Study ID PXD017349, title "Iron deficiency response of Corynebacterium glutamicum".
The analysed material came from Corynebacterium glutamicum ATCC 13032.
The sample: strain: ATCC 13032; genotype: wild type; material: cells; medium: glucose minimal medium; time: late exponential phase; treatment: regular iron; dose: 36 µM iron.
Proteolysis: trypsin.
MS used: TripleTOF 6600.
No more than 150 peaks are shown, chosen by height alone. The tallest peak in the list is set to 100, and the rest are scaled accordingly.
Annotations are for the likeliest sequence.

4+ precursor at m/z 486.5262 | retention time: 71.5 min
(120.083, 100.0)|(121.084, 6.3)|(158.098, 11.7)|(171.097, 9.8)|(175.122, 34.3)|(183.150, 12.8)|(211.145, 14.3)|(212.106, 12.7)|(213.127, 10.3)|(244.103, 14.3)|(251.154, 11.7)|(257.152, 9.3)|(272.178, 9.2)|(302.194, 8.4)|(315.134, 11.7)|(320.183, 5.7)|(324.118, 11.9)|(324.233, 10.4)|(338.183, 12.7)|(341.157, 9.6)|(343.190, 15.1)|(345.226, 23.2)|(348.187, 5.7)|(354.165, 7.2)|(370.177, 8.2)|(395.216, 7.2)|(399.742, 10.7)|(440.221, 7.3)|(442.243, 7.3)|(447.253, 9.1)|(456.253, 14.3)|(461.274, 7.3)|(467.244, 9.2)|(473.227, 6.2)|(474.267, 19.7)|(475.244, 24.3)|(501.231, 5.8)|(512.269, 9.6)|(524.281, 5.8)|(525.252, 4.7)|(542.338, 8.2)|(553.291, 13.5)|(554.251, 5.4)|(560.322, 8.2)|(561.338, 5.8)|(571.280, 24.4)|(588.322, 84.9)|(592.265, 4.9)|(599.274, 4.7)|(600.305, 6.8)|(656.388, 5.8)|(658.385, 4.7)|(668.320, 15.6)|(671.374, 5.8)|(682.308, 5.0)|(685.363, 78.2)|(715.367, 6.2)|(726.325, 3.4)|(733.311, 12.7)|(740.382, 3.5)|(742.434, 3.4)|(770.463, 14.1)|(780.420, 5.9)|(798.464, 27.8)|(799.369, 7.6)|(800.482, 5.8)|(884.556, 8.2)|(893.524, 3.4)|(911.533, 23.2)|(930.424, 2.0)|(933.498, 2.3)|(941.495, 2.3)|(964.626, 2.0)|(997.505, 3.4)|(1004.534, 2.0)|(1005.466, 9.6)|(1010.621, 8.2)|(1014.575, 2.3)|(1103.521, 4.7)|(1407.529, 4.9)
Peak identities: y1 = 175.122, y3 = 345.226, y4 = 474.267, y6 = 685.363, y8 = 933.498, y8++ = 467.244, b2 = 251.154, b3 = 338.183, b4 = 475.244, b5 = 588.322, b6++ = 343.190, b7 = 798.464, b7++ = 399.742, b8 = 911.533, b9 = 1010.621, y4-H2O = 456.253, y5-NH3 = 571.280, b8-H2O = 893.524, int. LP-CO = 183.150, int. LP = 211.145, int. LVFT = 461.274, immonium F = 120.083, immonium F iso1 = 121.084
Sequences that fit:
* LHSHLPLLVFTPNEAVR 99%
Theoretical neutral mass: 1942.0789 Da | Mass error: -1.6 ppm | Share of listed intensity explained: 58% | Backbone bonds with an ion: 12 of 16 | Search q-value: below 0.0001 | Species: Corynebacterium glutamicum | Measured neutral mass: 1942.076 Da | Stretches of unproven order: L1-H2, F10-T11, P12-N13, A15-V16